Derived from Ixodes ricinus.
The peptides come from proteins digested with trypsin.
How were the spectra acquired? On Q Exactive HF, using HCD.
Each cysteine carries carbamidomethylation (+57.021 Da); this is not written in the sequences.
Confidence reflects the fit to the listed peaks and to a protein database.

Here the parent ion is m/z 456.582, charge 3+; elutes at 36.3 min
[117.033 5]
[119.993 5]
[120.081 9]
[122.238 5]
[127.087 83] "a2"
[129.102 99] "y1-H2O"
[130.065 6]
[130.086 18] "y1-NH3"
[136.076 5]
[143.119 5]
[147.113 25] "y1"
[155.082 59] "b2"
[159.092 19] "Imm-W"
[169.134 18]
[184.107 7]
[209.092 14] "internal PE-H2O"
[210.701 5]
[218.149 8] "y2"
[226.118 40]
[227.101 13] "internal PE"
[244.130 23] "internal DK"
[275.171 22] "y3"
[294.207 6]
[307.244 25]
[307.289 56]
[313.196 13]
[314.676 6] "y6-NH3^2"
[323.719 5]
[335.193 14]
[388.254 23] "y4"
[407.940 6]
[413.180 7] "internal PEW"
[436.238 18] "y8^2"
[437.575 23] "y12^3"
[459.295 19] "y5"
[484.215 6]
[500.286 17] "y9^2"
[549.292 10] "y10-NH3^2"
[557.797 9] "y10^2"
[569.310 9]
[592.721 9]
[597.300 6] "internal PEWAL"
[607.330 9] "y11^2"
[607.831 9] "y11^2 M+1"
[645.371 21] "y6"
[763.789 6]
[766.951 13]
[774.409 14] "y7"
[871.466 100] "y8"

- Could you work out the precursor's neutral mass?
  The calculation (m/z − 1.00728) × 3 returns 1366.724 Da.

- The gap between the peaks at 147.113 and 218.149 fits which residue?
  That is a gap of 71.036, so it matches alanine (A) (residue mass 71.037).

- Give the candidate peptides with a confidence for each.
  GPVDKPEWALGAK - confident, 99%